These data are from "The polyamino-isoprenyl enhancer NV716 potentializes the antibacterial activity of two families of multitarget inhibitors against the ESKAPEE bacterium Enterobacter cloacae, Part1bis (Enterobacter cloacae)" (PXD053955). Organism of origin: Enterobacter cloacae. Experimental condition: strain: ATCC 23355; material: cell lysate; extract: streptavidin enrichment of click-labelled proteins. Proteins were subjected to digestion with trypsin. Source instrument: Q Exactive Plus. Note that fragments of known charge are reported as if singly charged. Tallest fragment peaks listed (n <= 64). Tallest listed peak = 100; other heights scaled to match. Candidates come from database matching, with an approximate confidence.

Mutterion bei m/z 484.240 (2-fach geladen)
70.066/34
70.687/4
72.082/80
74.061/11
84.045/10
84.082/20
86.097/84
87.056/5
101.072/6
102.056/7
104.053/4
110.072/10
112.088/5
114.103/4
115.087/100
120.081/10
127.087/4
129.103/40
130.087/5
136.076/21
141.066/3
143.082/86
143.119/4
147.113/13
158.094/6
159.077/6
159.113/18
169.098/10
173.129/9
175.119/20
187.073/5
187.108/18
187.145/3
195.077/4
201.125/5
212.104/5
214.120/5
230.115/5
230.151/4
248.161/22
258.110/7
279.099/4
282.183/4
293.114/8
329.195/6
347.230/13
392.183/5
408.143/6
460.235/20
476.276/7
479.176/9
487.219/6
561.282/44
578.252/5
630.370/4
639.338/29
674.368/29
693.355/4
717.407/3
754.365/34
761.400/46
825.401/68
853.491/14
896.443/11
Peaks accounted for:
147.11,y1+ +K
248.16,y2+ +T
347.23,y3+ +V
476.28,y4+ +E
639.34,y5+ +Y
754.37,y6+ +D
825.40,y7+ +A
896.44,y8+ +A
143.08,b2+ +AA
214.12,b3+ +A
129.10,y1-H2O+
130.09,y1-NH3+
230.15,y2-H2O+
115.09,a2+
159.08,internal AD-CO
173.13,internal VT-CO
187.07,internal AD
201.13,internal VT
258.11,internal AAD
279.10,internal DY
293.11,internal YE
392.18,internal YEV
408.14,internal DYE
479.18,internal ADYE
72.08,immonium V
74.06,immonium T
84.05,immonium E-H2O
84.08,immonium K-NH3
102.06,immonium E
136.08,immonium Y
First choice: AAADYEVTK
Probability: 0.99
Could also be: none found
Mods: none
Elemental formula: C42H66N10O16
Calculated monoisotopic mass: 966.4658 Da
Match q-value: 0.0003